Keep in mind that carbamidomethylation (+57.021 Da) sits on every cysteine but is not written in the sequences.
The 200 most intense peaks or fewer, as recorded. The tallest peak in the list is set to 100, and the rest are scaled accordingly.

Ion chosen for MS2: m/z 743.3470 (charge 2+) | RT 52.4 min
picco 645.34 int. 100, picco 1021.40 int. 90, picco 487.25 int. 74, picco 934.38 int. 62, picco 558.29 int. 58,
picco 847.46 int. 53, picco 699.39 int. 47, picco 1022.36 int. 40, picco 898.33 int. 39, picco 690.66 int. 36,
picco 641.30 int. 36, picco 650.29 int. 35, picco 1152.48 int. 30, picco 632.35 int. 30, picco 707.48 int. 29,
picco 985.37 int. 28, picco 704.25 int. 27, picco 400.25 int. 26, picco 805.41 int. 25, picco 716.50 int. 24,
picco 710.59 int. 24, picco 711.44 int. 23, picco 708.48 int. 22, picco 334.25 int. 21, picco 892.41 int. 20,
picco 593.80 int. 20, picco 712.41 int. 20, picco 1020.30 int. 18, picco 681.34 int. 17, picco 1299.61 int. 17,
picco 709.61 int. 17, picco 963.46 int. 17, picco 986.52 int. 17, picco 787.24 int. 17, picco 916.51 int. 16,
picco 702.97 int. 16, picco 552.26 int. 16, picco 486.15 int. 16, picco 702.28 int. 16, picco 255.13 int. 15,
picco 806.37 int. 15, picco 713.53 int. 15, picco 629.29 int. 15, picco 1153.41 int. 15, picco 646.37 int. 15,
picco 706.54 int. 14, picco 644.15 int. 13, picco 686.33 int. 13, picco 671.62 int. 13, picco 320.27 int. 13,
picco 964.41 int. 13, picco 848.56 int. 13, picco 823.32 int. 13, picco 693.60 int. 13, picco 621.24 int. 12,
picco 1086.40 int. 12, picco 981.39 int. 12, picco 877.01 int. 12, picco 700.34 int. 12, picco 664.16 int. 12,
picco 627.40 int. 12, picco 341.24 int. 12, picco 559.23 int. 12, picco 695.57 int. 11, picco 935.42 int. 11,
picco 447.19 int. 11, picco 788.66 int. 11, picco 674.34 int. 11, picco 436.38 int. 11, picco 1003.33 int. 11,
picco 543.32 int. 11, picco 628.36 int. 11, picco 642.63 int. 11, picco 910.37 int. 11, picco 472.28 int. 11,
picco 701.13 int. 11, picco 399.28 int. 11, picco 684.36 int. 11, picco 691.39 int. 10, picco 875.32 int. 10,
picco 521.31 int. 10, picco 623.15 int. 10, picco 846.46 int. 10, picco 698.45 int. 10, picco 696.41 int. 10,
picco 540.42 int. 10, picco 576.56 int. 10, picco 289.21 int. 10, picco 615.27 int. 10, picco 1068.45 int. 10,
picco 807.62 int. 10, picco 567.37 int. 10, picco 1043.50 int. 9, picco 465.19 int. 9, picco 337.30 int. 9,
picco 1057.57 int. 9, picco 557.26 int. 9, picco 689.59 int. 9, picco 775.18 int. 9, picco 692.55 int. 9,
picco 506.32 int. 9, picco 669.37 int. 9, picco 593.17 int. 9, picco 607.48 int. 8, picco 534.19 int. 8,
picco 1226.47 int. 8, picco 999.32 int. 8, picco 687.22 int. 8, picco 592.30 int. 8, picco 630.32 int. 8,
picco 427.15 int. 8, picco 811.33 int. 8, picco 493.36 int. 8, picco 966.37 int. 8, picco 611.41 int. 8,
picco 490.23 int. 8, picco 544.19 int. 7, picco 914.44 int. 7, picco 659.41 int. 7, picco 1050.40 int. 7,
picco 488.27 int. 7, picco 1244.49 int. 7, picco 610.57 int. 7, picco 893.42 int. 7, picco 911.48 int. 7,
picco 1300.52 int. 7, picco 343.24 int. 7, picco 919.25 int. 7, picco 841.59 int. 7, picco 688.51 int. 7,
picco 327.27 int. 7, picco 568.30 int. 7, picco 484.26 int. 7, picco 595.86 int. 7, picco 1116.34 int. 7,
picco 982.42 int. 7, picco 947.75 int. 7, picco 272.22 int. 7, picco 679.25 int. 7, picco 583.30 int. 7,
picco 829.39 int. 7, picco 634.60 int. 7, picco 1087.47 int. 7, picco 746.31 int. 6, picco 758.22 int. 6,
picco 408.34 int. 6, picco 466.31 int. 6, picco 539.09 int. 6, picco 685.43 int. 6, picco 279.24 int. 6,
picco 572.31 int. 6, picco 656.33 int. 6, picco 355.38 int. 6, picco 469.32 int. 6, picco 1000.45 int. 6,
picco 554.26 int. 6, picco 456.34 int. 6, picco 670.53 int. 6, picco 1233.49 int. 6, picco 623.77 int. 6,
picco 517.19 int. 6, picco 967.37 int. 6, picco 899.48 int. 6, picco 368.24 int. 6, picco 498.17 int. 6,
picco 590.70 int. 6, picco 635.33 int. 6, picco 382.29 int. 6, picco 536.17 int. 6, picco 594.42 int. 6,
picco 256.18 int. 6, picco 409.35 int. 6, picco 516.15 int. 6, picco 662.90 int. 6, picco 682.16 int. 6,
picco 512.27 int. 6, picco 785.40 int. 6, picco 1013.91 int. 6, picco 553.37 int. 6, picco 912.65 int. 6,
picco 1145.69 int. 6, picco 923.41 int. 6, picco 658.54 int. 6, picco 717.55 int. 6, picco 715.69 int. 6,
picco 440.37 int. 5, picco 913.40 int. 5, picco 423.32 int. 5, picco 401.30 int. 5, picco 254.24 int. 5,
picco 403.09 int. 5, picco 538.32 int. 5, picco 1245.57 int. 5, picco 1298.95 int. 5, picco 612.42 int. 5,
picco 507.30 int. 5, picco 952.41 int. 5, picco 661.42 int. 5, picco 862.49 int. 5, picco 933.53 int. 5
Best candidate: SVFMSSTTSASGTGR(+10) (0.99)
Precursor mass error: -0.7 ppm | Explained intensity: 33% | Bonds covered: 12 of 14 | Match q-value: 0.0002 | Protein: E3 UFM1-protein ligase 1 (UFL1, O94874) | Organism: Homo sapiens
Annotated peaks:
| m/z | ion |
|---|---|
| 343.24 | y_3 +TGR(+10) |
| 400.25 | y_4 +G |
| 487.25 | y_5 +S |
| 558.29 | y_6 +A |
| 645.34 | y_7 +S |
| 746.31 | y_8 +T |
| 847.46 | y_9 +T |
| 934.38 | y_10 +S |
| 1021.40 | y_11 +S |
| 1152.48 | y_12 +M |
| 1299.61 | y_13 +F |
| 650.29 | y_13(2+) |
| 334.25 | b_3 +SVF |
| 465.19 | b_4 +M |
| 552.26 | b_5 +S |
| 1086.40 | b_11 |
| 1244.49 | b_13 +GT |
| 829.39 | y_9-H2O |
| 447.19 | b_4-H2O |
| 534.19 | b_5-H2O |
| 621.24 | b_6-H2O |
| 823.32 | b_8-H2O |
| 910.37 | b_9-H2O |
| 981.39 | b_10-H2O |
| 1068.45 | b_11-H2O |
| 401.30 | y_4 iso1 |
| 488.27 | y_5 iso1 |
| 553.37 | b_5 iso1 |
| 559.23 | y_6 iso1 |
| 646.37 | y_7 iso1 |
| 848.56 | y_9 iso1 |
| 911.48 | b_9-H2O iso1 |
| 935.42 | y_10 iso1 |
| 982.42 | b_10-H2O iso1 |
| 1022.36 | y_11 iso1 |
| 1087.47 | b_11 iso1 |
| 1153.41 | y_12 iso1 |
| 1245.57 | b_13 iso1 |
| 1300.52 | y_13 iso1 |

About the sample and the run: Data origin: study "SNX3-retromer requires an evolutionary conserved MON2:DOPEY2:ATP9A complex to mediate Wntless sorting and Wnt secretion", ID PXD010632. Organism(s): Homo sapiens. Recorded for this sample: strain: RPE-1; material: cell lysate; extract: GFP nanotrap immunoprecipitation; silac channels: GFP (light), GFP-SNX3 (medium), GFP-SNX12 (heavy). Digest: trypsin. The mass spectrometer used was LTQ Orbitrap Velos, with CID as the fragmentation method. Fragments were measured at unit resolution, so match them within 0.5 m/z.